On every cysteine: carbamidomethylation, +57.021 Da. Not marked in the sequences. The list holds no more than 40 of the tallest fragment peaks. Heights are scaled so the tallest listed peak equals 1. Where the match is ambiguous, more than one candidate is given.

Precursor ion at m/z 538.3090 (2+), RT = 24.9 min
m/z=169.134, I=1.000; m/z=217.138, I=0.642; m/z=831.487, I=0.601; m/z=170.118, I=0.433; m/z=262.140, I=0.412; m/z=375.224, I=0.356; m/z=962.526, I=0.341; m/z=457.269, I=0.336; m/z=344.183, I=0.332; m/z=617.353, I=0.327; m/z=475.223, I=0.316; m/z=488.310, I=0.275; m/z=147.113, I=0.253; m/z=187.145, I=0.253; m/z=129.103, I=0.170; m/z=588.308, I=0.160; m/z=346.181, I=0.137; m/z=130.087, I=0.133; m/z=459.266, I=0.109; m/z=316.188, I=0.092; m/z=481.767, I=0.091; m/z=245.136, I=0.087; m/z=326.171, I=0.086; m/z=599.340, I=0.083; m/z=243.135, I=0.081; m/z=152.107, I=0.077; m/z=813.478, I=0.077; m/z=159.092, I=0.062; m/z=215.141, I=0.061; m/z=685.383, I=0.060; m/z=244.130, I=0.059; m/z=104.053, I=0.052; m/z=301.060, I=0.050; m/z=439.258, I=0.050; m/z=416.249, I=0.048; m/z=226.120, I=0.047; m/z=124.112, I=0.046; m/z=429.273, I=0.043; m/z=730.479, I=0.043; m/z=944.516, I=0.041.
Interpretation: LMK[+86.0368]EILDK [highly likely]
Precursor error: +3.7 ppm; Explained intensity: 73%; Bonds covered: 7 of 7; Protein match: Heat shock protein HSP 90-beta (Hsp90ab1, P11499); Organism: Mus musculus
Interpreted peaks: immonium M (104.05), y1-H2O (129.10), y1-NH3 (130.09), y1 (147.11), internal EI-CO (215.14), a2 (217.14), internal EI (243.14), y2-H2O (244.13), b2 (245.14), y2 (262.14), internal K[+86.0368]E-CO (316.19), internal K[+86.0368]E-H2O (326.17), internal K[+86.0368]E (344.18), internal MK[+86.0368] (346.18), y3 (375.22), y6²⁺ (416.25), internal K[+86.0368]EI-H2O (439.26), internal K[+86.0368]EI (457.27), b3 (459.27), internal MK[+86.0368]E (475.22), y7²⁺ (481.77), y4 (488.31), b4 (588.31), y5-H2O (599.34), y5 (617.35), y6-H2O (813.48), y6 (831.49), y7-H2O (944.52), y7 (962.53)

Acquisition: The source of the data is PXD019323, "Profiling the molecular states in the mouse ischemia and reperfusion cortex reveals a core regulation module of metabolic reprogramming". Sample: Mus musculus. Cleaved with trypsin. The peptide ions were fragmented by HCD; the mass spectrometer was Q Exactive Plus.